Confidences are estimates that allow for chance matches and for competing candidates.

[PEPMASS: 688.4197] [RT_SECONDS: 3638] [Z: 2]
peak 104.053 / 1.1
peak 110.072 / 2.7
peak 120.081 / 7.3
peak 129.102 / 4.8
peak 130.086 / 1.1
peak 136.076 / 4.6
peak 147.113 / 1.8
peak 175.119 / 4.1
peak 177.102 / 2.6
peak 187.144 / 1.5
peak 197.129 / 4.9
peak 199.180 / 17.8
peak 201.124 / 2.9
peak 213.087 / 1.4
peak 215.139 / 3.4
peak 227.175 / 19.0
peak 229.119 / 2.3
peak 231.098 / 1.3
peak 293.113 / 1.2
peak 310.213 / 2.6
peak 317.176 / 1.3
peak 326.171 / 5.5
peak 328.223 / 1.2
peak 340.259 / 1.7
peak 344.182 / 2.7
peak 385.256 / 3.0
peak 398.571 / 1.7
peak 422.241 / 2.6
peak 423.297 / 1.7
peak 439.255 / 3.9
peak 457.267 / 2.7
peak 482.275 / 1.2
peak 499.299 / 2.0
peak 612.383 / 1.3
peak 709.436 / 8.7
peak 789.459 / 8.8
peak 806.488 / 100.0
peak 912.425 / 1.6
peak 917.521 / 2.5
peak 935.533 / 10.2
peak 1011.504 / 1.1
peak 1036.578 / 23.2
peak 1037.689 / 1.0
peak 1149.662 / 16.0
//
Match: ILLTEPPLNPLR, probability 0.99
Modifications: none; Monoisotopic mass: 1374.8235 Da; Explained intensity: 85%; Bond coverage: 9 of 11; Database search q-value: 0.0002; Observed mass: 1374.825 Da
Assigned peaks: y1 (175.119); int LT-28 (187.144); int LT-18 (197.129); a2 (199.180); int TE-18 (213.087); int LT (215.139); b2 (227.175); int TE (231.098); int LLT-18 (310.213); int LTE-18 (326.171); int LLT (328.223); b3 (340.259); int LTE (344.182); y3 (385.256); int PPLN (422.241); b4-18 (423.297); int LLTE (457.267); y4-17 (482.275); y4 (499.299); y5 (612.383); y6 (709.436); y7-17 (789.459); y7 (806.488); y8-18 (917.521); y8 (935.533); y9 (1036.578); y10 (1149.662)

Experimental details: Sample organism: Schistosoma mansoni. Recorded for this sample: material: esophageal fragment; time: adult, 45 days after mouse infection. The proteins underwent trypsin digestion.